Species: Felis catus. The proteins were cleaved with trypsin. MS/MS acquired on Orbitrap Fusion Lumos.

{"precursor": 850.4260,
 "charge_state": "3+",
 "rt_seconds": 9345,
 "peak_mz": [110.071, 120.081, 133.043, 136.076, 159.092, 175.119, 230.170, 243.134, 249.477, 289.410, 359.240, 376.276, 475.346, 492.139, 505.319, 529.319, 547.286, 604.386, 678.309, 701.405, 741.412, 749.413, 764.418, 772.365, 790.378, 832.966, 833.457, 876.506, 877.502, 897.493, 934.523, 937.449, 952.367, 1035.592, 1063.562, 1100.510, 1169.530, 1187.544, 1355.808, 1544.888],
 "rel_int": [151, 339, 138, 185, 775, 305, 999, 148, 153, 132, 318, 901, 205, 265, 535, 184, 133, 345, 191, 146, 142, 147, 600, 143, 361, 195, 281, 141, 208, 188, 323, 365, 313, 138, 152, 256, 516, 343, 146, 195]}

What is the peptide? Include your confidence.
(+229.16)-SEENTFYSWLEGLC(+57.02)VEK(+229.16), 0.99

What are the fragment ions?
immonium F = 120.081, immonium C(cam) = 133.043, immonium Y = 136.076, immonium W = 159.092, intact tag = 230.170, internal-LE = 243.134, y1 = 376.276, y2 = 505.319, y3 = 604.386, y4 = 764.418, b5-H2O = 772.365, b5 = 790.378, y5 = 877.502, y6 = 934.523, b6 = 937.449, y7 = 1063.562, b7 = 1100.510, b8-H2O = 1169.530, b8 = 1187.544

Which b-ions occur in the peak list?
b5, b6, b7 and b8.